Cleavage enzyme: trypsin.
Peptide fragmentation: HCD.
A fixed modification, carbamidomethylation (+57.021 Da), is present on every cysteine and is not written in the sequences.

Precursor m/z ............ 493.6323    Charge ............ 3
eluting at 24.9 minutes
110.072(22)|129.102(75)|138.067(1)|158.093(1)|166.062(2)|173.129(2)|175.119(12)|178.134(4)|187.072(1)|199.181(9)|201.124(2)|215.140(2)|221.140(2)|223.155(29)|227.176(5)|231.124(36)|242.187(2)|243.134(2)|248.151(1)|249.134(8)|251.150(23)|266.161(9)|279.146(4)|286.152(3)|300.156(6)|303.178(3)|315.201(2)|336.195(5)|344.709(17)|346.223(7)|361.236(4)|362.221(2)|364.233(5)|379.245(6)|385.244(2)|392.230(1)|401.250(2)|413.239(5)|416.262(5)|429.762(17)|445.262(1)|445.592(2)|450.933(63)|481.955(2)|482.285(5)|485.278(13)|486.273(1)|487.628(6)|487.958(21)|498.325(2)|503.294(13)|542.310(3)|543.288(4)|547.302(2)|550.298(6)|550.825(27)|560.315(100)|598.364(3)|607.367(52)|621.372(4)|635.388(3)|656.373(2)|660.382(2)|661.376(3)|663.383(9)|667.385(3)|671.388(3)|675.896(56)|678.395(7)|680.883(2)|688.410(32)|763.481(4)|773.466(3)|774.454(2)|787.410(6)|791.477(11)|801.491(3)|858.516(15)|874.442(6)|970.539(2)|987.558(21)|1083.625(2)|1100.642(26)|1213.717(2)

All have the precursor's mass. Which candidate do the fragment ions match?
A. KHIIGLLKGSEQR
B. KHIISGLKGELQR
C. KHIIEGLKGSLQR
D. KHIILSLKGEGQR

Answer: C, KHIIEGLKGSLQR.

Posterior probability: 0.99
Peak annotations:
immonium H	110.072
y1-17	158.093
SL-28 internal	173.129
y1	175.119
EG internal	187.072
II-28 internal	199.181
SL internal	201.124
IE-28 internal	215.140
HI-28 internal	223.155
II internal	227.176
LK internal	242.187
IE internal	243.134
b2-18	248.151
b2-17	249.134
HI internal	251.150
b2	266.161
y2-17	286.152
IEG internal	300.156
y2	303.178
y6-17^2	336.195
y6^2	344.709
b3-18	361.236
b3-17	362.221
HII internal	364.233
b3	379.245
y7^2	401.250
IIEG internal	413.239
y3	416.262
y8^2	429.762
y12^3	450.933
p-18^3	487.628
p-17^3	487.958
y4	503.294
y5-18	542.310
y5-17	543.288
y10^2	550.825
y5	560.315
y11-18^2	598.364
y11^2	607.367
b5	621.372
b6-18	660.382
y12-17^2	667.385
y6-17	671.388
y12^2	675.896
b6	678.395
y6	688.410
a7	763.481
b7-18	773.466
b7-17	774.454
b7	791.477
y7	801.491
y8	858.516
y9-17	970.539
y9	987.558
y10-17	1083.625
y10	1100.642
y11	1213.717